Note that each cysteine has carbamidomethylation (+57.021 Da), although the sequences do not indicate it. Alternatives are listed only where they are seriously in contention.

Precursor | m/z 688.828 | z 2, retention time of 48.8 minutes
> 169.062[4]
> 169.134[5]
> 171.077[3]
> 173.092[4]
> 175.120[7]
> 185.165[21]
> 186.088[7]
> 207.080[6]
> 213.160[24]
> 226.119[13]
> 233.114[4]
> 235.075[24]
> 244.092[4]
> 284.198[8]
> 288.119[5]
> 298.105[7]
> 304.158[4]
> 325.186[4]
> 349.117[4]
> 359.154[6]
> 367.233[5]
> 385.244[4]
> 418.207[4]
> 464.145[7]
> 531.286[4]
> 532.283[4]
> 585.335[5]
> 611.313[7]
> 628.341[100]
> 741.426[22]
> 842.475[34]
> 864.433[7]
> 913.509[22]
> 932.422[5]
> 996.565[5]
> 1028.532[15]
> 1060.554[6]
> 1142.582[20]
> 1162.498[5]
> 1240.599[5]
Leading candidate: M(+15.99)SNDATLPLNER (0.99)
Monoisotopic mass: 1375.6402 Da
Share of listed intensity explained: 67%
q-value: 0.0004
Protein: Mitochondrial carrier protein (THAPSDRAFT_20731, B8BQD1)
Measured neutral mass: 1375.641 Da
Order not shown by the fragments: M1-S2
Peak labels: 628.341 is y5+, 842.475 is y7+, 235.075 is b2+, 741.426 is y6+, 913.509 is y8+, 1142.582 is y10+, 1028.532 is y9+, 464.145 is b4+, 175.120 is y1+, 611.313 is y5-NH3+, 207.080 is a2+, 288.119 is internal-DAT, 418.207 is y3+, 349.117 is b3+, 304.158 is y2+, 244.092 is internal-NE, 531.286 is y4+, 325.186 is internal-PLN, 173.092 is internal-AT, 171.077 is b2-CH4SO+

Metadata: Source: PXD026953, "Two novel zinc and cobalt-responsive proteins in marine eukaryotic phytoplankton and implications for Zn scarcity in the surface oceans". Experimental condition: organism: Thalassiosira pseudonana; strain: CCMP1335; material: whole cells; treatment: cobalt added (no zinc); time: log phase; medium: EDTA-buffered trace metal seawater medium. Protease used: trypsin. The peptides were measured on Q Exactive.